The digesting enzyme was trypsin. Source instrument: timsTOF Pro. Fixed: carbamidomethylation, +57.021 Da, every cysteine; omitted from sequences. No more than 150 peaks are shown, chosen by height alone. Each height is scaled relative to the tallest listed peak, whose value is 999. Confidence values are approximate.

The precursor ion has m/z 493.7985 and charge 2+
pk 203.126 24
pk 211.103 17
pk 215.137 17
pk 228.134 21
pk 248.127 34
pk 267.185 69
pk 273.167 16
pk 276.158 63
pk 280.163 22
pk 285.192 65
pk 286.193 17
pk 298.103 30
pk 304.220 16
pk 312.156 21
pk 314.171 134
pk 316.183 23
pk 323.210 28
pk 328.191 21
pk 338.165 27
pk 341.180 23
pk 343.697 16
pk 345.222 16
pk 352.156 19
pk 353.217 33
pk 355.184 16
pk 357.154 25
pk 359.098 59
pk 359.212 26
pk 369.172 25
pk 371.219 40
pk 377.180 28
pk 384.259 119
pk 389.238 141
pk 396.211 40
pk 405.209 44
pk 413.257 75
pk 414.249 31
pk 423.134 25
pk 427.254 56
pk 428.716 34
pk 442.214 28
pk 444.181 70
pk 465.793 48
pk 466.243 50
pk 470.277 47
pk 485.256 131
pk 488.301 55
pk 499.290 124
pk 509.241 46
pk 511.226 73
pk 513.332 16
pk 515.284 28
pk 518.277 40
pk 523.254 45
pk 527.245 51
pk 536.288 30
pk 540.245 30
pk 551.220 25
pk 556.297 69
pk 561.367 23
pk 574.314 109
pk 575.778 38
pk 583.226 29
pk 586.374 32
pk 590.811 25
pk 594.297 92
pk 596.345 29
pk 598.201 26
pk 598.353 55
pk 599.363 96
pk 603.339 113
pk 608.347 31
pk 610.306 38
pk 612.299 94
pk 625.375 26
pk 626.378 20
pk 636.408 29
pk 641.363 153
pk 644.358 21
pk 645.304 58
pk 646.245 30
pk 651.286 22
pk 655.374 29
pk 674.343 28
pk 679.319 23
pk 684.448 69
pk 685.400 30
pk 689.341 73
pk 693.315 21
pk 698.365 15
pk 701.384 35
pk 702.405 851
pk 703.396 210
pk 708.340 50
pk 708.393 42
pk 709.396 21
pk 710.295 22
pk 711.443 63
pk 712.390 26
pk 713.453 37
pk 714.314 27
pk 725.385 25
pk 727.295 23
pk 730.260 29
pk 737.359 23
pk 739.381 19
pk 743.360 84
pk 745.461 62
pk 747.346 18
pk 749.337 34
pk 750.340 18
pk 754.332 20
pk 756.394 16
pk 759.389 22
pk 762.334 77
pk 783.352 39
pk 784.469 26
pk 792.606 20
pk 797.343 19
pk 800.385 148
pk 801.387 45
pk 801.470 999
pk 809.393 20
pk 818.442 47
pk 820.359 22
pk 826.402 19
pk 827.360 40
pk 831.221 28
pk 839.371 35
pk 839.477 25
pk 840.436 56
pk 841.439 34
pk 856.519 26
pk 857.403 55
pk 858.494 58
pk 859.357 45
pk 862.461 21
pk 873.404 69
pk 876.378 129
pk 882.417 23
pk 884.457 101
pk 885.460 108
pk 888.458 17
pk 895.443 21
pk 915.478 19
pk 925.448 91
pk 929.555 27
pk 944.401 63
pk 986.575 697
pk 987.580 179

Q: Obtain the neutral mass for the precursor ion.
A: The expression (m/z − 1.00728) × 2 evaluates to 985.582 Da.

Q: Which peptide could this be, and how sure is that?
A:
1. GKVVDVIEK: high, 99%

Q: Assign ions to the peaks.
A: y7 = 801.470, y6 = 702.405, y3 = 389.238, int(VVD) = 314.171, b5 = 499.290, b4 = 384.259, y5 = 603.339, b3-H2O = 267.185, b3 = 285.192, y2 = 276.158, b7 = 711.443, int(VDVI) = 427.254, y4 = 488.301, b6 = 598.353, y8 = 929.555, b3 isotope = 286.193

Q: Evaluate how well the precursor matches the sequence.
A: Using the theoretical m/z of 493.7977, one obtains an error of +1.7 ppm.

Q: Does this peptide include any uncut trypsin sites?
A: No cut occurred after K2, so the count is 1.